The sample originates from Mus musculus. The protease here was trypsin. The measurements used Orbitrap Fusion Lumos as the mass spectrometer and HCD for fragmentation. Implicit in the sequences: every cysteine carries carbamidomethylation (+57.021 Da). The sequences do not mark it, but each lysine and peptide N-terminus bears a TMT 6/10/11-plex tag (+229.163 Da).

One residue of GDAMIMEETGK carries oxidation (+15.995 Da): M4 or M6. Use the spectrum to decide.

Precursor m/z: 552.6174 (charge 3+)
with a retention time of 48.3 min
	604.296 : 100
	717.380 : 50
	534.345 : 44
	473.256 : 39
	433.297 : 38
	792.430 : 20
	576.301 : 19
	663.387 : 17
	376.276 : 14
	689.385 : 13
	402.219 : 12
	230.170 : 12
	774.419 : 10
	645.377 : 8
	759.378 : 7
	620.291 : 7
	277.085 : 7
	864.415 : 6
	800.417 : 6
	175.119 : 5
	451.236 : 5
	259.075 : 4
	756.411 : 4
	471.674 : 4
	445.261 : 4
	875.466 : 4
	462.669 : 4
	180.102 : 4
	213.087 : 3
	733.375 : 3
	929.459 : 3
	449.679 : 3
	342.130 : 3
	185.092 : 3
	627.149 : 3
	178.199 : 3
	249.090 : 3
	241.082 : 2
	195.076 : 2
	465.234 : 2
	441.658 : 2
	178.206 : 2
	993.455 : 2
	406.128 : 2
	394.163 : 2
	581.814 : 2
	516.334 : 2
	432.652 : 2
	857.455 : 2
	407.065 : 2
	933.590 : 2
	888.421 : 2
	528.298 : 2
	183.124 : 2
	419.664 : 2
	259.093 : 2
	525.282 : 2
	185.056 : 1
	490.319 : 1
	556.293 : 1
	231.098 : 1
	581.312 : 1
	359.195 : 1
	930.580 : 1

The ion evidence from b4 at 604.296 and b5 at 717.380 matches a modified M6 and not a modification on M4. So it is M6: GDAMIM(ox)EETGK.

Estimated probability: 0.99
Peak annotations: b4 at 604.30, b5 at 717.38, y3 at 534.35, b3 at 473.26, y2 at 433.30, y5 at 792.43, a4 at 576.30, y4 at 663.39, y1 at 376.28, a5 at 689.39, b2 at 402.22, tag ion at 230.17, y5-18 at 774.42, y4-18 at 645.38, internal M(ox)E at 277.09, b6 at 864.42, b6-64 at 800.42, internal M(ox)E-18 at 259.08, a3 at 445.26, y6-64 at 875.47, internal ET-18 at 213.09, b7-64 at 929.46, internal M(ox)E-28 at 249.09, internal EE-18 at 241.08, b7 at 993.46, internal M(ox)EE at 406.13, y3-18 at 516.33, internal EE at 259.09, internal ET at 231.10